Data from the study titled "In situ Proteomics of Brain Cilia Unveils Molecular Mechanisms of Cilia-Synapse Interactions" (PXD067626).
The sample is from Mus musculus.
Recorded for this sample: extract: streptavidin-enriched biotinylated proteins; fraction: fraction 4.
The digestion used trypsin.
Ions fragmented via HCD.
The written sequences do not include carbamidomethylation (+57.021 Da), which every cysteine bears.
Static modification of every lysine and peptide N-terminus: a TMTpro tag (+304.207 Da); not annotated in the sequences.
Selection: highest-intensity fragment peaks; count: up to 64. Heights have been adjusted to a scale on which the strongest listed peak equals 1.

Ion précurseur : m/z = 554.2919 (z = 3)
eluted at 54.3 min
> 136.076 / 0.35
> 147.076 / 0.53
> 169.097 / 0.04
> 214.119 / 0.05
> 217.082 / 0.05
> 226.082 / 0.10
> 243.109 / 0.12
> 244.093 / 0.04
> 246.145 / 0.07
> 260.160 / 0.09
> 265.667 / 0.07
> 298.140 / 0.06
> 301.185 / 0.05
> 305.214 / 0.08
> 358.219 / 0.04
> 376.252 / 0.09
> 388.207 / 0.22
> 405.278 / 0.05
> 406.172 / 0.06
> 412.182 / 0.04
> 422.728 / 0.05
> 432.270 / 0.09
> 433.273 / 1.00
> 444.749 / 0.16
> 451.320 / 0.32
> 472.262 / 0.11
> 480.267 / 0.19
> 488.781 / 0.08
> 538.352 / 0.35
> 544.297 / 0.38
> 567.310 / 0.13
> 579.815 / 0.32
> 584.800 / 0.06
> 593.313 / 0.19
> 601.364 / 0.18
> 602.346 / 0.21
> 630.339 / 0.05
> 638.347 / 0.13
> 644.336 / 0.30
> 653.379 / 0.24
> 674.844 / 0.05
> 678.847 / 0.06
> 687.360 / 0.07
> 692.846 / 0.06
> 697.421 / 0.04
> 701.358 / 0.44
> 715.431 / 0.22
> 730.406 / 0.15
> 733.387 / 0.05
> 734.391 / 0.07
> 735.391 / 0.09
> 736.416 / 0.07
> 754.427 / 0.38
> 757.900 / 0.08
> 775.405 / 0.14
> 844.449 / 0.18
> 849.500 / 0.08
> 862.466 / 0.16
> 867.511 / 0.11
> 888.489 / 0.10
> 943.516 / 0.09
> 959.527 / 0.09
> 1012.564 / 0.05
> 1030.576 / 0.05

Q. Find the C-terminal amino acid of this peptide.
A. That is glutamine (Q).

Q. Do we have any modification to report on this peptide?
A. Modifications to report: none.

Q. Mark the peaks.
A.
  147.076 y1
  260.160 y2
  567.310 b2
  638.347 b3
  775.405 b4
  388.207 b4(2+)
  888.489 b5
  444.749 b5(2+)
  959.527 b6
  480.267 b6(2+)
  544.297 b7(2+)
  579.815 b8(2+)
  644.336 b9(2+)
  701.358 b10(2+)
  757.900 b11(2+)
  692.846 b10-NH3(2+)
  305.214 tag ion

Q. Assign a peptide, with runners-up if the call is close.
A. FDAHLAQAENLQ
How sure: 99%

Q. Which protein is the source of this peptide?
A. Serine/threonine-protein kinase mTOR (Mtor, Q9JLN9), residues 683 to 694.

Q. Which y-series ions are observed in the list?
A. y1 and y2.

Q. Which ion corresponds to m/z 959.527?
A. At m/z 959.527 the ion is b6, which denotes the first 6 residues (FDAHLA), charge 1+.